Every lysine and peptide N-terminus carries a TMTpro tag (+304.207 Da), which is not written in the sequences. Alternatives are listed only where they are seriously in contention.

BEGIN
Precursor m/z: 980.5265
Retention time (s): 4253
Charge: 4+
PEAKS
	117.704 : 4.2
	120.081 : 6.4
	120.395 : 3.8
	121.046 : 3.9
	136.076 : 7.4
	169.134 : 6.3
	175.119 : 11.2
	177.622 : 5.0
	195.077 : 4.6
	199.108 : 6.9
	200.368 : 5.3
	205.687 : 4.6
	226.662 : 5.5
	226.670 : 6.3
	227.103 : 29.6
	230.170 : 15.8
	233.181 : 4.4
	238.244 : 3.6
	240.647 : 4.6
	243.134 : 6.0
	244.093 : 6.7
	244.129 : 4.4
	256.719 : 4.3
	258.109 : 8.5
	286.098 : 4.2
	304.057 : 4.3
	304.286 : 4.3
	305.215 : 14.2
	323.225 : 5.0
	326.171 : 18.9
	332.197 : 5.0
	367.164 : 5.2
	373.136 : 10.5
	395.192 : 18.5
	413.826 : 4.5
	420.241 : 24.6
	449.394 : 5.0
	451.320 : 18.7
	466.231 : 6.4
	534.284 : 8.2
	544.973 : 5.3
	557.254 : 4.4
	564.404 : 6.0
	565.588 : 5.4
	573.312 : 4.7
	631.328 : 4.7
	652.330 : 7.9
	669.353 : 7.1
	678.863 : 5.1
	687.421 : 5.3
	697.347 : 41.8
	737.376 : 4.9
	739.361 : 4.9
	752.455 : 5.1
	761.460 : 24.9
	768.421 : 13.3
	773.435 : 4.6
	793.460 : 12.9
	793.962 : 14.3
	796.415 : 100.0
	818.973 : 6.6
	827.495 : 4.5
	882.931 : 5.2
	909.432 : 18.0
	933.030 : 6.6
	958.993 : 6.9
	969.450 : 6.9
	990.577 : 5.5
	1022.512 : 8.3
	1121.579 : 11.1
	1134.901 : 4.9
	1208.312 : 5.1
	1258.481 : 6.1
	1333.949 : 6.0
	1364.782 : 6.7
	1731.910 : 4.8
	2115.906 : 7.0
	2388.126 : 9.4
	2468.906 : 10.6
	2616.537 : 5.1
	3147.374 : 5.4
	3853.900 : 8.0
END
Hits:
#1 DNYVPEVSALDQEIIEVDPDTKEM[Oxidation]LK (highly likely)
Modified residues: oxidation on M24 | Elemental formula: C154[13C]21H283N33[15N]6O58S | Calculated mass: 3918.0642 Da | Backbone bonds with an ion: 10 of 25 | Organism: Homo sapiens | Residues whose order the peaks leave open: P5-E6, S8-D18, P19-D20, T21-M24
Fragment annotation: {"796.415": "b4", "697.347": "b3", "761.460": "y8-CH4SO++", "420.241": "b1", "326.171": "internal-VPE", "451.320": "y1", "793.962": "y8++ 13C", "305.215": "whole tag", "768.421": "a4", "793.460": "y8++", "1121.579": "b7", "373.136": "internal-DQE", "1022.512": "b6", "534.284": "b2", "136.076": "immonium Y", "669.353": "a3", "564.404": "y2", "687.421": "y6++"}

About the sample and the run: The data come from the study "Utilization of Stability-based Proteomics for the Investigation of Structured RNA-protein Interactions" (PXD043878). The analysed material came from Homo sapiens. The sample: strain: LNCaP; material: nuclear lysate. The digestion used trypsin. Note that the data were acquired on Orbitrap Exploris 480 with HCD fragmentation.